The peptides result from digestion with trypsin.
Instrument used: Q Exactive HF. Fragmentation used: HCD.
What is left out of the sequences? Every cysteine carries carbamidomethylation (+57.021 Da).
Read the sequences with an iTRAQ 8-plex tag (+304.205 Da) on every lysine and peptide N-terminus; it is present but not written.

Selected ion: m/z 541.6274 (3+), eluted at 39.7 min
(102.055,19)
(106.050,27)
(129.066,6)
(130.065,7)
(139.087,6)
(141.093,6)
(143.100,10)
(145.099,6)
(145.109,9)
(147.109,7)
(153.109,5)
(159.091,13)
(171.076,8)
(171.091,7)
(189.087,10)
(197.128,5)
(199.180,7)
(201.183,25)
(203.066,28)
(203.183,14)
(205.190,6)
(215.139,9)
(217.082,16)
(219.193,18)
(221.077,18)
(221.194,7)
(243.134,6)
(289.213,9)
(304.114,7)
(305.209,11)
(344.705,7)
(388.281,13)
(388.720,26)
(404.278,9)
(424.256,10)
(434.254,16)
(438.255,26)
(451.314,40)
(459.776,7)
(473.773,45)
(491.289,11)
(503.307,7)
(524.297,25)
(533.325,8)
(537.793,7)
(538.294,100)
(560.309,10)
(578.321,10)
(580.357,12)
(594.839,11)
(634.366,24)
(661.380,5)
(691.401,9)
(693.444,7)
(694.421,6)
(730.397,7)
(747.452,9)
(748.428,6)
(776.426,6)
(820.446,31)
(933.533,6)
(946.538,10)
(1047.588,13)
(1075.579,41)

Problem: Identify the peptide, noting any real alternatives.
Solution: RWEVAEILTDS, 99%

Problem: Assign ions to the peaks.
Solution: 102.055 [imm. E], 106.050 [y1], 159.091 [imm. W], 203.066 [y2-H2O], 221.077 [y2], 304.114 [y3-H2O], 305.209 [intact tag], 388.720 [b3++], 438.255 [b4++], 473.773 [b5++], 538.294 [b6++], 594.839 [b7++], 776.426 [b3], 946.538 [b5], 1047.588 [a6], 1075.579 [b6]

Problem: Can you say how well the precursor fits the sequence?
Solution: theoretical_mz=541.6279; error=-0.9 ppm.

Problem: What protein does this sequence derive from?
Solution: Small ribosomal subunit protein uS17 (rpsQ, B0JHZ4), residues 70 to 80.

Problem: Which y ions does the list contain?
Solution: y1 and y2.